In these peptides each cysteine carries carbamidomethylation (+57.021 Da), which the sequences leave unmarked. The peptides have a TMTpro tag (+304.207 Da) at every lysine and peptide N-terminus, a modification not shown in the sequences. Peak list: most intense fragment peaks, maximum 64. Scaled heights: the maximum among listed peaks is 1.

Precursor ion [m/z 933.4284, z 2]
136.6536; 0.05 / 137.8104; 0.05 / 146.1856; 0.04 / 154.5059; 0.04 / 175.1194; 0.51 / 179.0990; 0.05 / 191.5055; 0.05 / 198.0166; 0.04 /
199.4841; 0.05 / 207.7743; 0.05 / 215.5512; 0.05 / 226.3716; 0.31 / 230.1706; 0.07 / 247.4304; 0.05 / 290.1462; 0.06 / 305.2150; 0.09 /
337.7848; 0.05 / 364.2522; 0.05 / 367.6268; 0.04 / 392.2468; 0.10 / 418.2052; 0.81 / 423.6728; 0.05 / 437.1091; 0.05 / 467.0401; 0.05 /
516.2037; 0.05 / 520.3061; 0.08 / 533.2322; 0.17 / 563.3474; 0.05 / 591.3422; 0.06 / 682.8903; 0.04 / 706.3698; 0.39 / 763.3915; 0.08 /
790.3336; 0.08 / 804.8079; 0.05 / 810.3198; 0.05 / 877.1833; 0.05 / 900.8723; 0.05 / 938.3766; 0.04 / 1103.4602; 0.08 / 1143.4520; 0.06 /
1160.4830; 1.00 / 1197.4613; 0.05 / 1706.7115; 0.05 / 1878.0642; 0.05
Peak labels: 175.1194 [y1]; 290.1462 [y2]; 418.2052 [y3]; 533.2322 [y4]; 790.3336 [y6]; 1103.4602 [y9]; 1160.4830 [y10]; 392.2468 [b1]; 520.3061 [b2]; 591.3422 [b3]; 706.3698 [b4]; 763.3915 [b5]; 516.2037 [y4-NH3]; 1143.4520 [y10-NH3]; 364.2522 [a1]; 563.3474 [a3]; 305.2150 [tag ion]
Putative peptide: SQADGPSEQEDQDR
Match probability: 99%
Precursor mass error: +3.4 ppm
Explained intensity: 71%
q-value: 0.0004
From protein: Rho guanine nucleotide exchange factor 28 (Arhgef28, P0C6P5)
Protein positions: 325-338
Taxon: Rattus norvegicus
Order not shown by the fragments: P6-E8, Q9-E10

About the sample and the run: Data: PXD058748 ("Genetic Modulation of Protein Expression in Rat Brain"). The sample is from Rattus norvegicus. Digestion: trypsin. Note that the data were acquired on Orbitrap Fusion with HCD fragmentation.